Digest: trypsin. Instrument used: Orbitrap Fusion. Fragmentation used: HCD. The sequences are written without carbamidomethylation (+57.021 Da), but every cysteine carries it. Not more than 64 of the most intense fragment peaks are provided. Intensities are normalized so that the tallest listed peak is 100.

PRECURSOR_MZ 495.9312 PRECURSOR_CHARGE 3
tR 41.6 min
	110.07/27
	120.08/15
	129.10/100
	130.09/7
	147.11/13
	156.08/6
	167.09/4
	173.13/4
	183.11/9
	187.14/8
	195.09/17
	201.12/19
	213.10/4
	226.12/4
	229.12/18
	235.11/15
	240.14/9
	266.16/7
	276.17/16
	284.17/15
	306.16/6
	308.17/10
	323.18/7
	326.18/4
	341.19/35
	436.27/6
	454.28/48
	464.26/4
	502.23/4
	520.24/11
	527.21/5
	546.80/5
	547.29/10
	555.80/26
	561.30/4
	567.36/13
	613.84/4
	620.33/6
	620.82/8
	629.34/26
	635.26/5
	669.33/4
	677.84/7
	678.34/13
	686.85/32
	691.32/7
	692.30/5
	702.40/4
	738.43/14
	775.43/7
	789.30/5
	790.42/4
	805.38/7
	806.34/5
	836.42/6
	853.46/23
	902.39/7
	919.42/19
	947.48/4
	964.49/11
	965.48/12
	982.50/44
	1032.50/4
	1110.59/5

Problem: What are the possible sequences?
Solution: {"IDFKEDGNILGHK": "99%"}

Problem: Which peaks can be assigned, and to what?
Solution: immonium H 110.07 | immonium F 120.08 | y1-H2O 129.10 | y1-NH3 130.09 | y1 147.11 | internal GH-CO 167.09 | internal GH 195.09 | a2 201.12 | b2 229.12 | y2-H2O 266.16 | internal FK 276.17 | y2 284.17 | internal LGH 308.17 | y3-H2O 323.18 | y3 341.19 | y4-H2O 436.27 | y4 454.28 | internal DFKE 520.24 | y10-H2O++ 546.80 | y10-NH3++ 547.29 | y10++ 555.80 | y5 567.36 | y11-H2O++ 620.33 | y11-NH3++ 620.82 | y11++ 629.34 | y12-H2O++ 677.84 | y12-NH3++ 678.34 | y12++ 686.85 | y7 738.43 | b7 805.38 | y8 853.46 | b8-NH3 902.39 | b8 919.42 | y9-H2O 964.49 | y9-NH3 965.48 | y9 982.50 | b9 1032.50 | y10 1110.59